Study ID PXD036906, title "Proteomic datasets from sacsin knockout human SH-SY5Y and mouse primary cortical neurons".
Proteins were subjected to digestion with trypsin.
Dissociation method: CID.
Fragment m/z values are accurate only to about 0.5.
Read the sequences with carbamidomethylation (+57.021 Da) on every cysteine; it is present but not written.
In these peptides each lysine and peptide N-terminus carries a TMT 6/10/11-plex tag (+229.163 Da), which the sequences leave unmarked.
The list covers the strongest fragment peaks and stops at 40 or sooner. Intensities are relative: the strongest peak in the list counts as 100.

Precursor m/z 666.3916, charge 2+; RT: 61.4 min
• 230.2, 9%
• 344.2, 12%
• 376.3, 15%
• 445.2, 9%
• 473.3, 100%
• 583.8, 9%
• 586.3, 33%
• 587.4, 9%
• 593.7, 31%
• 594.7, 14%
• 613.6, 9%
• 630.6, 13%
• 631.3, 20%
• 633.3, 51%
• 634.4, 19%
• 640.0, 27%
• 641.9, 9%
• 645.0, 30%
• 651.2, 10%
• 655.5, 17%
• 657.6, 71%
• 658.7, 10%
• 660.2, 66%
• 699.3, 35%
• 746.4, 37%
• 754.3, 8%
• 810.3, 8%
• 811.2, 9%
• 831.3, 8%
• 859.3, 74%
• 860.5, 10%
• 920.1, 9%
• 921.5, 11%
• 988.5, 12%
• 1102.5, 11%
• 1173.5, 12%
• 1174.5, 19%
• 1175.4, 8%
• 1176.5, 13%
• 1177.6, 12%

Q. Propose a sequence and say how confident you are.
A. NEILCPK [near certain]

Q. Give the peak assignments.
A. y1 (376.3); y2 (473.3); y3 (633.3); y4 (746.4); y6 (988.5); b1 (344.2); b3 (586.3); b4 (699.3); a2 (445.2); y5 or b5 (859.3); precursor-H2O++ (657.6); b3 M+1 (587.4); y3 M+1 (634.4)